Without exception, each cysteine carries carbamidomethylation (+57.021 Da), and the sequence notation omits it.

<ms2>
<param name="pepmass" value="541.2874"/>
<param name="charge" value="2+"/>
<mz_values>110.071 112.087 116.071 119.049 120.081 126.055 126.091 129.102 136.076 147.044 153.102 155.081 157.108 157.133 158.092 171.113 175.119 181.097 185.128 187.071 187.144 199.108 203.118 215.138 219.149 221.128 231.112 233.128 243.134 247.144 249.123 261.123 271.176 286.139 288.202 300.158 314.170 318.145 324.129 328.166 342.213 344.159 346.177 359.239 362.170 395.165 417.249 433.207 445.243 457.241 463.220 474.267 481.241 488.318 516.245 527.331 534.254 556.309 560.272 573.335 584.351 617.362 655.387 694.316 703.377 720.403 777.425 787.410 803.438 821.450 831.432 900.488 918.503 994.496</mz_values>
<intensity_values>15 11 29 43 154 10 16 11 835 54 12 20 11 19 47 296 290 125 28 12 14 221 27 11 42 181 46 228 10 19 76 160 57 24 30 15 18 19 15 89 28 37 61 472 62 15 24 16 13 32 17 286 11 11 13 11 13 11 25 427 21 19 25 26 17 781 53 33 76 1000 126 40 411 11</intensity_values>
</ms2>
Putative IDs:
- YPTFVDALR | very strong
Modified residues: none
Calculated monoisotopic mass: 1080.5604 Da
Mass error: -0.1 ppm
Matched intensity: 90%
Backbone bonds with an ion: 8 of 8
Precursor neutral mass: 1080.560 Da
Order not shown by the fragments: none
Ion assignments:
112.087,imm. R-NH3
120.081,imm. F
136.076,imm. Y
157.108,y1-H2O+
157.133,internal AL-CO
158.092,y1-NH3+
171.113,internal PT-CO
175.119,y1+
181.097,internal PT-H2O
185.128,internal AL
187.071,internal DA
199.108,internal PT
219.149,internal FV-CO
221.128,internal TF-CO
231.112,internal TF-H2O
233.128,a2+
247.144,internal FV
249.123,internal TF
261.123,b2+
271.176,y2-NH3+
286.139,internal VDA
288.202,y2+
328.166,internal PTF-H2O
342.213,y3-NH3+
344.159,b3-H2O+
346.177,internal PTF
359.239,y3+
362.170,b3+
433.207,internal FVDA
445.243,internal PTFV
457.241,y4-NH3+
463.220,internal TFVD
474.267,y4+
556.309,y5-NH3+
560.272,internal PTFVD
573.335,y5+
703.377,y6-NH3+
720.403,y6+
803.438,y7-H2O+
821.450,y7+
900.488,y8-H2O+
918.503,y8+

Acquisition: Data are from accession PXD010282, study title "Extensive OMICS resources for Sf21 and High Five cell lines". The study's record names Spodoptera frugiperda and Trichoplusia ni. The digesting enzyme was trypsin. These are deconvoluted peaks, so an ion of higher charge, the precursor included, can appear at its 1+ m/z.